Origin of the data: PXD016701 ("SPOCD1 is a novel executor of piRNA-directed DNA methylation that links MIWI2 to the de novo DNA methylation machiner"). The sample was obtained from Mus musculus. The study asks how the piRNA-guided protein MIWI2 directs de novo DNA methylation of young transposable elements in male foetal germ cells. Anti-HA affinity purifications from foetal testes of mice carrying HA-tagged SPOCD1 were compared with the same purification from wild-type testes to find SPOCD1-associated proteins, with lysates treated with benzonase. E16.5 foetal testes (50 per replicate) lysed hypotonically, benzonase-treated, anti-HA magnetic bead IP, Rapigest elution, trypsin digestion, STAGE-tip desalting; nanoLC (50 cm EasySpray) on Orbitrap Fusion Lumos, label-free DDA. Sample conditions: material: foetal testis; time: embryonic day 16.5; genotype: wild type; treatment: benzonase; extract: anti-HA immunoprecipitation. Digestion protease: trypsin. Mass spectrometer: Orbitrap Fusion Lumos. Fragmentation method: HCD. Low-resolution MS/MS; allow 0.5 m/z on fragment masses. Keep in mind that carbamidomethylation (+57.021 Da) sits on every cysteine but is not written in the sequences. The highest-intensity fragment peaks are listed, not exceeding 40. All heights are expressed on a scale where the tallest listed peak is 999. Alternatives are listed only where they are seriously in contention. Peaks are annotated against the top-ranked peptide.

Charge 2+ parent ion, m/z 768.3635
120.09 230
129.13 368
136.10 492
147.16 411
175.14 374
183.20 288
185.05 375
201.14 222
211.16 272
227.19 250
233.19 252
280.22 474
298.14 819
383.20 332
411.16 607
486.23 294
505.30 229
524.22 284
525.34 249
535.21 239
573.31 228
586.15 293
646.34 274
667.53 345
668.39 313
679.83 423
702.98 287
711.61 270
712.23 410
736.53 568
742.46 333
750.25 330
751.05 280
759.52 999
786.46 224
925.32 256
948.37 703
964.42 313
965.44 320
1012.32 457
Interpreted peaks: parent-18(2+) = 759.52, b3 = 298.14, b4 = 411.16, b3-18 = 280.22, y8 = 1012.32, y12(2+) = 712.23, y1 = 175.14, y6(2+) or a4 = 383.20, a2 = 183.20, y12-18(2+) = 702.98, b5 = 524.22, b2 = 211.16, y7 = 925.32, y4 = 535.21
Leading candidate: LPSLLSCDDVNM[Oxidation]R
Probability correct: 0.99
PTMs: oxidation on M12; Formula: C62H106N18O23S2; Calculated mass: 1534.7120 Da; Precursor error: +0.3 ppm; Explained intensity: 42%; Backbone bonds with an ion: 8 of 12; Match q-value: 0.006; Protein: Interferon-related developmental regulator 1 (Ifrd1, P19182); Position in protein: 269-281; Organism: Mus musculus; Precursor neutral mass: 1534.712 Da; Order not shown by the fragments: C7-D9, V10-M12